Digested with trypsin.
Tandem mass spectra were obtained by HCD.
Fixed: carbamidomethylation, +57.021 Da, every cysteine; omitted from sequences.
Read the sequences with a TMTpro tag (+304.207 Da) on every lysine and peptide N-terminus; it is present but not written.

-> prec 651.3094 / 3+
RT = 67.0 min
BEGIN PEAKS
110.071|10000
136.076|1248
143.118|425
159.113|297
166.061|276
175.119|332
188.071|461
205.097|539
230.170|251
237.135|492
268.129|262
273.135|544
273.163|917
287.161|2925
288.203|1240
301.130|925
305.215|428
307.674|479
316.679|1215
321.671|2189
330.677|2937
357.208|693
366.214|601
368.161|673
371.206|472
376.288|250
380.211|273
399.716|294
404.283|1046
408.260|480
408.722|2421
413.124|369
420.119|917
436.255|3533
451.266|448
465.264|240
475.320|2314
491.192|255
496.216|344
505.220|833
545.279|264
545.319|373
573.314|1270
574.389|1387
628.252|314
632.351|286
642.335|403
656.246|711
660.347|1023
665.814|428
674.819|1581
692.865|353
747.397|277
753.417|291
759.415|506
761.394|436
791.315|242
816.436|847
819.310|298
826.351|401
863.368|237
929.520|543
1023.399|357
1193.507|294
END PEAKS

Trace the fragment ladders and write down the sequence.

Neutral precursor mass: 1950.906 Da, from m/z 651.3094 at charge 3+.

The y ions, taken from the C-terminus, build up from water plus a proton (19.018):
y1 205.097: +186.079 = W
y2 368.161: +163.064 = Y
y3 505.220: +137.059 = H
y? 863.368: +358.148 = an unread stretch
y? 1023.399: +160.031 = C(+57.02)
y? 1193.507: +170.108 = a gap that could be A + V, or G + L/I
Step from the final y ion to the whole peptide (MH+): 758.41 = an unread stretch

b series | from N-terminus | start H+ (1.007):
b1 436.255: +435.248 = M with the terminal +304.21
b2 573.314: +137.059 = H
b3 660.347: +87.033 = S
b4 759.415: +99.068 = V
b5 816.436: +57.021 = G
b6 929.520: +113.084 = L/I

These singly charged ions give only part of the sequence: MHSVGLC[358.148]HYW. I and L are not distinguished.

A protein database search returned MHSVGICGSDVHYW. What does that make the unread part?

358.148 = GSDV (calculated 358.149)
Peptide mass: 1950.904 Da (calculated).

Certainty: confident
Labelled peaks: 110.071 -> immonium H, 136.076 -> immonium Y, 205.097 -> y1, 237.135 -> internal VH, 273.135 -> internal HY-CO, 287.161 -> b2(2+), 301.130 -> internal HY, 305.215 -> cleaved tag, 321.671 -> b3-H2O(2+), 330.677 -> b3(2+), 368.161 -> y2, 371.206 -> b4-H2O(2+), 380.211 -> b4(2+), 399.716 -> b5-H2O(2+), 408.260 -> a1, 408.722 -> b5(2+), 420.119 -> internal CGSD, 436.255 -> b1, 465.264 -> b6(2+), 505.220 -> y3, 545.279 -> b7(2+), 545.319 -> a2, 573.314 -> b2, 632.351 -> a3, 642.335 -> b3-H2O, 660.347 -> b3, 665.814 -> b10-H2O(2+), 674.819 -> b10(2+), 759.415 -> b4, 816.436 -> b5, 863.368 -> y7, 929.520 -> b6, 1023.399 -> y8, 1193.507 -> y10